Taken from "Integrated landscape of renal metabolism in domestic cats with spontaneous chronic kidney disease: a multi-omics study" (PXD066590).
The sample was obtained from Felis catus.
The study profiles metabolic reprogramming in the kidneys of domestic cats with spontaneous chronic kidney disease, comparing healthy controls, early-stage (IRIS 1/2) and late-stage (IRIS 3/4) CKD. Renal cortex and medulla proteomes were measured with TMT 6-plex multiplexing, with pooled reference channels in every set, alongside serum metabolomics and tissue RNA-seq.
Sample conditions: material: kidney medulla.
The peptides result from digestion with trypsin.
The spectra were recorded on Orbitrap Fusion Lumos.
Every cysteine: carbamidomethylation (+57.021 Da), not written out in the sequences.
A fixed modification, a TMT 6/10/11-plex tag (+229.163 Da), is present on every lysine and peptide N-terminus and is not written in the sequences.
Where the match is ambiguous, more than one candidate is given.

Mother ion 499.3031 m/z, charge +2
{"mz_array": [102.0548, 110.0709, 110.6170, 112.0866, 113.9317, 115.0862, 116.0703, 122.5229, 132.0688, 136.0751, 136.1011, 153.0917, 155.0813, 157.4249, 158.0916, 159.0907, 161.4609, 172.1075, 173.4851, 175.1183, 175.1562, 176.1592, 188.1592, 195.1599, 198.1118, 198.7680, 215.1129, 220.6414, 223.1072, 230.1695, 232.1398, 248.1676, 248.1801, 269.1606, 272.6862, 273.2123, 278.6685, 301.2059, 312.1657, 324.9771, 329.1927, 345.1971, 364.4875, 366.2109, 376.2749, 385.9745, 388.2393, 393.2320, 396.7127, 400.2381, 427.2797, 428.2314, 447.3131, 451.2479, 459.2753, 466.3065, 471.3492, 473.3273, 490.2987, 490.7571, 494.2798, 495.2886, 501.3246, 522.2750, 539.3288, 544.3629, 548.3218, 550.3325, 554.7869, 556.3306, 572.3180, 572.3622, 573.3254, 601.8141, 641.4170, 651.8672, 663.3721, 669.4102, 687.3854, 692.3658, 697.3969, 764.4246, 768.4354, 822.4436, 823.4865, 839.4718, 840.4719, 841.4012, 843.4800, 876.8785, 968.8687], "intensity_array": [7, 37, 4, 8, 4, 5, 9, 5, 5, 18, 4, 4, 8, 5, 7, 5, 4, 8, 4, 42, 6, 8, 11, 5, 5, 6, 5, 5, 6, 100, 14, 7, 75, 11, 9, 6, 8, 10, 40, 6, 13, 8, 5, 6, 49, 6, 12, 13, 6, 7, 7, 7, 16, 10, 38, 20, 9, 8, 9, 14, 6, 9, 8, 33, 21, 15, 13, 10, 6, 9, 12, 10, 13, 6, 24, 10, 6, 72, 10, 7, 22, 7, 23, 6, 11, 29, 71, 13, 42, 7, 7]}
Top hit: ASAPLPGR
Reliability: firm
Could also be: -
Modified residues: only the fixed ones | Precursor error: -0.3 ppm | Matched intensity: 35% | Backbone bonds with an ion: 7 of 7 | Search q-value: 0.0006 | Neutral mass: 996.592 Da | Order not shown by the fragments: none
Peak annotations: y1 +R (175.1183), y2 +G (232.1398), y3 +P (329.1927), y5 +PL (539.3288), y7 +SA (697.3969), b1 +A (301.2059), b2 +S (388.2393), b3 +A (459.2753), b4 +P (556.3306), b5 +L (669.4102), b7 +PG (823.4865), y1-NH3 (158.0916), y2-NH3 (215.1129), y3-NH3 (312.1657), a1 (273.2123), a5 (641.4170), precursor-H2O++ (490.2987), imm. R-NH3 (112.0866), cleaved tag (230.1695)